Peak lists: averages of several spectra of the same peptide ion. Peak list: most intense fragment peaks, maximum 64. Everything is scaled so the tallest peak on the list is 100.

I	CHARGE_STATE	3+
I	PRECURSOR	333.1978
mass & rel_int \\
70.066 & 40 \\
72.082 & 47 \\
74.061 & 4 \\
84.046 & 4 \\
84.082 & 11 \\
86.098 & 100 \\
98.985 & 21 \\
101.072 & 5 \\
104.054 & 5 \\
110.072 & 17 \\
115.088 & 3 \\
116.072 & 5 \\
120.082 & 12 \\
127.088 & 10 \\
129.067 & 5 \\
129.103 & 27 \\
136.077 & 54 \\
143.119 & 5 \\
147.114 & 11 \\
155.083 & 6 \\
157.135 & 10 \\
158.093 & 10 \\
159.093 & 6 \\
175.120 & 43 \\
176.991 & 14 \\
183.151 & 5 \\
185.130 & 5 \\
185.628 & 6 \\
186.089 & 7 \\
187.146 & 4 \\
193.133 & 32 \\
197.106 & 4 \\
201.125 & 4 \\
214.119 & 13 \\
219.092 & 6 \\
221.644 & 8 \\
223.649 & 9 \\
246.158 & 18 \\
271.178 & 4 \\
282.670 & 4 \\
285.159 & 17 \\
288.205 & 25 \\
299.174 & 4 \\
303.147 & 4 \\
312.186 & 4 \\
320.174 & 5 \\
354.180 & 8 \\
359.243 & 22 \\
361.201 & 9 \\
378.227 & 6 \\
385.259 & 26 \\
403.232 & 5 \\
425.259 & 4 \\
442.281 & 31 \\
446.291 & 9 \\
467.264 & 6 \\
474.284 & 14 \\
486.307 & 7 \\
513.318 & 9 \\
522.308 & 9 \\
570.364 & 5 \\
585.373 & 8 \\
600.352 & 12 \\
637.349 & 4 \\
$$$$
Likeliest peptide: VNAISAGPIR
ID confidence: 0.99
Mods: none | Formula: C43H76N14O13 | Monoisotopic mass: 996.5716 Da | Intensity explained: 56% | Taxon: Escherichia coli
Fragment assignments:
- 175.120: y1
- 288.205: y2
- 385.259: y3
- 193.133: y3 2+
- 442.281: y4
- 221.644: y4 2+
- 513.318: y5
- 600.352: y6
- 214.119: b2
- 285.159: b3
- 158.093: y1-NH3
- 271.178: y2-NH3
- 467.264: b5-H2O
- 101.072: internal-AG-CO
- 127.088: internal-GP-CO
- 129.067: internal-AG
- 155.083: internal-GP
- 157.135: internal-AI-CO
- 185.130: internal-AI
- 186.089: internal-NA
- 201.125: internal-IS
- 299.174: internal-NAI
- 70.066: imm P
- 72.082: imm V
- 86.098: imm L/I

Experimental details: The specimen is from Escherichia coli. Fragmented by HCD.